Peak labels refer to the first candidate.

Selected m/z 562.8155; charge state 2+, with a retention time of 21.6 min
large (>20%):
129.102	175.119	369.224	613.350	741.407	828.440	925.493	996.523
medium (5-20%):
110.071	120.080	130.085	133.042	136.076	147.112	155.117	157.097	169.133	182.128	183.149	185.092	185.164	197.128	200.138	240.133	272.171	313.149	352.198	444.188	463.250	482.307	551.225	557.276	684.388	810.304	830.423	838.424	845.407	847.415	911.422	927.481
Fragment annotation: y1 (175.12), y2 (272.17), y3 (369.22), y4 (482.31), y5 (613.35), y6 (684.39), y7 (741.41), y8 (828.44), y9 (925.49), y9²⁺ (463.25), y10 (996.52), b2 (200.14), y3-NH3 (352.20), b2-H2O (182.13), int(PS-CO) (157.10), int(PS) (185.09), int(APSG) (313.15), int(PSGAM) (444.19), int(PSGAML) (557.28)
Leading candidate: KAPSGAMLPPR
Chance of being right: 99%
PTMs: none
Elemental formula: C49H85N15O13S
Explained intensity: 60%
Bonds covered: 10 of 10
Neutral mass: 1123.616 Da

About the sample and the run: Conditions of this sample: run type: standard. Fragmentation was carried out by HCD. Material: synthetic peptides.